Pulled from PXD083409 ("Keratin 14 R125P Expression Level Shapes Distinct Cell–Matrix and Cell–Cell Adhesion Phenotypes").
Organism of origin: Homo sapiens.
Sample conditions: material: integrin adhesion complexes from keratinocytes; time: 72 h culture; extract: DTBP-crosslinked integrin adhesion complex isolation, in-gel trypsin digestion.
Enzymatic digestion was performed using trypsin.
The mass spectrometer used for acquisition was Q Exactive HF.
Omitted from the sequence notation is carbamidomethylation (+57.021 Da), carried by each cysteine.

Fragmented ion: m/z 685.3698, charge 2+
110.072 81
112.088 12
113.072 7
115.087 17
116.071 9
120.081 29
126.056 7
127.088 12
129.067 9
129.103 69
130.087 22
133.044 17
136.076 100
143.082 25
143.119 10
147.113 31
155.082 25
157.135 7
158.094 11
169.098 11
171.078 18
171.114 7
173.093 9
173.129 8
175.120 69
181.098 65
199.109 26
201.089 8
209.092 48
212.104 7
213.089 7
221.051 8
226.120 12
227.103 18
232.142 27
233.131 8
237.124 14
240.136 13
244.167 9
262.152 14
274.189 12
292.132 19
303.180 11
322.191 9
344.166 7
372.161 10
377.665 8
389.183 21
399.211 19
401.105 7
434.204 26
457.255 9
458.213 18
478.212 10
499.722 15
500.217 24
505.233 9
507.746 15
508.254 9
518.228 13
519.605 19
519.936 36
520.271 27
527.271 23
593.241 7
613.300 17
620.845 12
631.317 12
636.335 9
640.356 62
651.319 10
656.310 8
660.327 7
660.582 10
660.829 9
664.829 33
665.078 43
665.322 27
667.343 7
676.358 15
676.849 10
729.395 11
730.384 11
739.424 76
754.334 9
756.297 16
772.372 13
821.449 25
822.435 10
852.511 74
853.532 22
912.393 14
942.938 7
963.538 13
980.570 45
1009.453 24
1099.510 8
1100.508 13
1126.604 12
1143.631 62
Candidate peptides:
#1 (+42.01)-SPYQLVLQHSR (confidence 80%)
Precursor neutral mass: 1368.725 Da
Marked peaks: {"175.120": "y1", "262.152": "y2", "399.211": "y3", "527.271": "y4", "640.356": "y5", "739.424": "y6", "852.511": "y7", "980.570": "y8", "1143.631": "y9", "620.845": "y10++", "227.103": "b2", "518.228": "b4", "631.317": "b5", "730.384": "b6", "158.094": "y1-NH3", "963.538": "y8-NH3", "1126.604": "y9-NH3", "209.092": "b2-H2O", "372.161": "b3-H2O", "500.217": "b4-H2O", "613.300": "b5-H2O", "199.109": "a2", "676.358": "precursor-H2O++", "676.849": "precursor-NH3++", "292.132": "internal YQ", "389.183": "internal PYQ", "110.072": "imm. H", "112.088": "imm. R-NH3", "136.076": "imm. Y"}